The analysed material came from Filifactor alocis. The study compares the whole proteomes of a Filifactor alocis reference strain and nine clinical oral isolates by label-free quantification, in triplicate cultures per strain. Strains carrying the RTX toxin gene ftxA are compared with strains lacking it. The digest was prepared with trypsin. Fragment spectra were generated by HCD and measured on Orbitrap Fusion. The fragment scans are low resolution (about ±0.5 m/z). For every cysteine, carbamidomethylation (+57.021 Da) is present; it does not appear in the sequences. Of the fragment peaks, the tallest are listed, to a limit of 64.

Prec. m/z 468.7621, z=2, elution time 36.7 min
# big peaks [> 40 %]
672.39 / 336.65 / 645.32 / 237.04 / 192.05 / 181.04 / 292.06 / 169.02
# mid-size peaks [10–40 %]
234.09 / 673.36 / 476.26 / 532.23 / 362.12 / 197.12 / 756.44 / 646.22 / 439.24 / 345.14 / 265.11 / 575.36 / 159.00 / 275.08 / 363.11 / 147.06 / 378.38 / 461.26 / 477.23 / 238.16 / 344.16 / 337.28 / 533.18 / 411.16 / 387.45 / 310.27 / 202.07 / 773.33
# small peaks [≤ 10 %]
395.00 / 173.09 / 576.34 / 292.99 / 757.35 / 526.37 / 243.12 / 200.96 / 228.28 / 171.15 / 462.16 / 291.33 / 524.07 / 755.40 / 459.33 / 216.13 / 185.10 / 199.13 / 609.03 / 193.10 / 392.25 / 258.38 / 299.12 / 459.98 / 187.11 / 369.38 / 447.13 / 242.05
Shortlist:
* YQLAVQSK, probability 0.99
Modified residues: none; Molecular formula: C42H69N11O13; Calculated monoisotopic mass: 935.5076 Da; Precursor mass error: +2.2 ppm; Bond coverage: 7 of 7; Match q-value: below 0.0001; Organism: Filifactor alocis; Order not fixed by the main ion series: none
Labelled peaks:
147.06 → y1+
234.09 → y2+
362.12 → y3+
461.26 → y4+
532.23 → y5+
645.32 → y6+
387.45 → y7++
292.06 → b2+
476.26 → b4+
575.36 → b5+
216.13 → y2-H2O+
344.16 → y3-H2O+
345.14 → y3-NH3+
755.40 → y7-H2O+
275.08 → b2-NH3+
773.33 → y7+ or b7-NH3+
533.18 → y5+ isotope
576.34 → b5+ isotope
646.22 → y6+ isotope